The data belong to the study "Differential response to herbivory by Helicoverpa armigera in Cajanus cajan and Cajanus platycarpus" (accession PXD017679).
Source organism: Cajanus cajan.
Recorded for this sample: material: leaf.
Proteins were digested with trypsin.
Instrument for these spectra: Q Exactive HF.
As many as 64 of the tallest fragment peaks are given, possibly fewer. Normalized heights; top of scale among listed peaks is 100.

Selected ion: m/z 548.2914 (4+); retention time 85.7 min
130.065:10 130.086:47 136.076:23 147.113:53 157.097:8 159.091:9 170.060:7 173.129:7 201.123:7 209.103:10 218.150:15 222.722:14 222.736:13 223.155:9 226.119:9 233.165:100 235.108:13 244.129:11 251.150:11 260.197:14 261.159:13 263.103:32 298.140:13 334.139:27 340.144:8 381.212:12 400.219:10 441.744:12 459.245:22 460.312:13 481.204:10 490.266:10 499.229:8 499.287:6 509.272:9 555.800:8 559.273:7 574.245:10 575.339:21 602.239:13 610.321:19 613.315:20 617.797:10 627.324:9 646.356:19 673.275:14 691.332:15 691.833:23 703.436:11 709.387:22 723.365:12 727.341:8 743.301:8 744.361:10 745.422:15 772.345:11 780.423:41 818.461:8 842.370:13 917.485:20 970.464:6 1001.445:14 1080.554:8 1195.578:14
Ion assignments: y1-NH3 (130.086) | y1 (147.113) | b2 (157.097) | y2 (260.197) | int(GVKD) (400.219) | b8^2 (441.744) | y4 (460.312) | int(HLDD) (481.204) | int(VKDF) (490.266) | int(DFVH) (499.229) | b5 (499.287) | b10^2 (555.800) | y5 (575.339) | b11^2 (613.315) | b6 (646.356) | y6 (703.436) | y12^2 (723.365) | b13^2 (744.361) | b7 (745.422) | y7 (818.461) | y9 (1080.554) | y10 (1195.578)
Best match: VGVKDFVHLDDFDKDSLLK (0.99)
PTMs: none
Chemical formula: C100H156N24O31
Calculated monoisotopic mass: 2189.1368 Da
Error: -0.2 ppm
Intensity explained: 34%
Bond coverage: 14 of 18
Protein's organism: Cajanus cajan
Measured neutral mass: 2189.136 Da
Residues the ladder does not order: V1-G2, V3-D5, S16-L17